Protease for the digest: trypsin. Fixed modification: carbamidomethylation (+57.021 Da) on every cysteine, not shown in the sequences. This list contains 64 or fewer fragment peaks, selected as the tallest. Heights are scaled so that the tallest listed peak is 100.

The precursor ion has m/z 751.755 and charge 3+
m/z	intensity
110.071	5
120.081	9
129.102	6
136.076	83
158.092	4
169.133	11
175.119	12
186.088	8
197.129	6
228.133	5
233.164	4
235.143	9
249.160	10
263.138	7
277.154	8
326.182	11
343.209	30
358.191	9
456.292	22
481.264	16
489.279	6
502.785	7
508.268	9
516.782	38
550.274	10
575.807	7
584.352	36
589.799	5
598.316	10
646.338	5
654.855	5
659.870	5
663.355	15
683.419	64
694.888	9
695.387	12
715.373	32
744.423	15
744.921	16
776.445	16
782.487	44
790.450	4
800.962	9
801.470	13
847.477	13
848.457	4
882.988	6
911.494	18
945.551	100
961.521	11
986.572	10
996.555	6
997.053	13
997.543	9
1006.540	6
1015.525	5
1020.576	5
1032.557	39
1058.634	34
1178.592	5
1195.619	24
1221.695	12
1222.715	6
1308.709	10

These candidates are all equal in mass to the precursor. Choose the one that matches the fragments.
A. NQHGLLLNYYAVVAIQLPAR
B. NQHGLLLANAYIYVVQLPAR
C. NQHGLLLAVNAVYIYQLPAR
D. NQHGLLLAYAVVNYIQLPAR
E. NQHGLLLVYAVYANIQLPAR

Answer: B, NQHGLLLANAYIYVVQLPAR.

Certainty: near certain
Explained peaks:
  110.071 Imm-H
  136.076 Imm-Y
  158.092 y1-NH3
  175.119 y1
  186.088 int. AN
  228.133 int. VQ
  235.143 int. YV-CO
  249.160 int. YI-CO
  263.138 int. YV
  277.154 int. YI
  326.182 y3-NH3
  343.209 y3
  456.292 y4
  481.264 b9 2+
  508.268 b10-NH3 2+
  516.782 b10 2+
  550.274 b5
  584.352 y5
  589.799 b11-NH3 2+
  598.316 b11 2+
  646.338 b6-NH3
  654.855 b12 2+
  663.355 b6
  683.419 y6
  776.445 b7
  782.487 y7
  847.477 b8
  945.551 y8
  961.521 b9
  1015.525 b10-NH3
  1032.557 b10
  1058.634 y9
  1178.592 b11-NH3
  1195.619 b11
  1221.695 y10
  1308.709 b12
Likely co-fragmented peptide: RLTLPEYLPPHAVIYIDVPVPEVQSR, 4+, precursor 751.17. Ions: y4 489.279, y6 715.373, y8 911.494, b8 986.572